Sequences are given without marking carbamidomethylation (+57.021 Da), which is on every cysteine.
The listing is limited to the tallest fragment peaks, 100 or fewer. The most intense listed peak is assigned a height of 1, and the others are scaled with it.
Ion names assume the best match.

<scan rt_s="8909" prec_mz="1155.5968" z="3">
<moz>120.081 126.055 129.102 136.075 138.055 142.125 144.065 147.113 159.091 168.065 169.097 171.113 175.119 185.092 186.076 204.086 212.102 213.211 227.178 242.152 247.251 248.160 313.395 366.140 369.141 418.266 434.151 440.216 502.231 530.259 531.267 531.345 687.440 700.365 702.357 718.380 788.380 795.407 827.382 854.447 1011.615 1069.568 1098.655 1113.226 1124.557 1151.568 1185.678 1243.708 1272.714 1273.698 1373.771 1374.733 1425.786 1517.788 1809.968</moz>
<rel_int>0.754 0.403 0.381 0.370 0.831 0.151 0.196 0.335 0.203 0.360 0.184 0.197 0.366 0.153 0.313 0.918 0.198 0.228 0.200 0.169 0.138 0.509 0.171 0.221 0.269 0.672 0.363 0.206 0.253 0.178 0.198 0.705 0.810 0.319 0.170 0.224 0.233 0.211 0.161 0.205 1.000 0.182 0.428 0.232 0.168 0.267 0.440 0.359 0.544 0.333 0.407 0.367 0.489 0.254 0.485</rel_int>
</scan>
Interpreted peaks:
| m/z | ion |
|---|---|
| 147.11 | y1 +K |
| 248.16 | y2 +T |
| 418.27 | y4 +GI |
| 531.35 | y5 +L |
| 687.44 | y7 +GV |
| 1011.62 | y10 +PNI |
| 1098.66 | y11 +S |
| 1185.68 | y12 +S |
| 1272.71 | y13 +S |
| 1373.77 | y14 +T |
| 1517.79 | y16 +GS |
| 171.11 | b2 +GI |
| 718.38 | b7 |
| 129.10 | y1-H2O |
| 530.26 | b5-H2O |
| 700.37 | b7-H2O |
| 185.09 | internal SP |
| 212.10 | internal PN |
| 242.15 | internal IAG |
| 434.15 | internal ICC |
| 120.08 | imm(F) |
Putative peptide: GIFTEGICCIIAGLLGTGNGSTSSSPNIGVLGITK, strong
PTMs: only the fixed ones
Formula: C149H250N40O50S2
Calculated monoisotopic mass: 3463.7691 Da
Precursor error: -0.2 ppm
Bonds covered: 13 of 34
From protein: Solute carrier family 23 member 1 (Slc23a1, Q9Z2J0)
Residues the ladder does not order: G1-I2, F3-I7, C8-N19, G20-S21, P26-I28, G29-V30, G32-I33

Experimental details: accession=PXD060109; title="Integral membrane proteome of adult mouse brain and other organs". Taxonomy: Mus musculus. Recorded for this sample: genotype: wild type; material: intestine; extract: integral membrane fraction (carbonate-extracted); time: adult. Enzyme used for proteolysis: trypsin.